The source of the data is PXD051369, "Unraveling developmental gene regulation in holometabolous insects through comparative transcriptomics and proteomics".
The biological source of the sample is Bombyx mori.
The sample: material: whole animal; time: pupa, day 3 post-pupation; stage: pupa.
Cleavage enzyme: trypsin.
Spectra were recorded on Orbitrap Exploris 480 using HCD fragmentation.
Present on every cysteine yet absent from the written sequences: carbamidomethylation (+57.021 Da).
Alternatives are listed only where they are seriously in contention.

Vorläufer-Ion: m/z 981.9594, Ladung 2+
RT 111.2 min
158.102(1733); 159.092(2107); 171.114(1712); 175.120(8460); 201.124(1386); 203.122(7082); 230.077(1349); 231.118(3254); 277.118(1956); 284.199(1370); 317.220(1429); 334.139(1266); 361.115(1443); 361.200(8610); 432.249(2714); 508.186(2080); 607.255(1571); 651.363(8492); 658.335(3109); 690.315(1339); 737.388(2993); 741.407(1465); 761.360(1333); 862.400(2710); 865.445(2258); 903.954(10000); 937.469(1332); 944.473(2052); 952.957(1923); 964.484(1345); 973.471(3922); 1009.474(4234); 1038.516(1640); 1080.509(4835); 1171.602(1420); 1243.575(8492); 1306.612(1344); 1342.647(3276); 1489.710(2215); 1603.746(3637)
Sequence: IN[+0.9840]GGMFVYAFTAACFHR, 0.75; else INGGMFVYAFTAACFHR as its M+1 isotope, 0.20
Either deamidation, or the instrument picked a heavier isotope.
Measured neutral mass: 1961.904 Da
Ion assignments under the best match:
175.120 y1
690.315 y5
761.360 y6
862.400 y7
1009.474 y8
1080.509 y9
1243.575 y10
1342.647 y11
1489.710 y12
201.124 a2
230.077 int. N[+0.9840]GG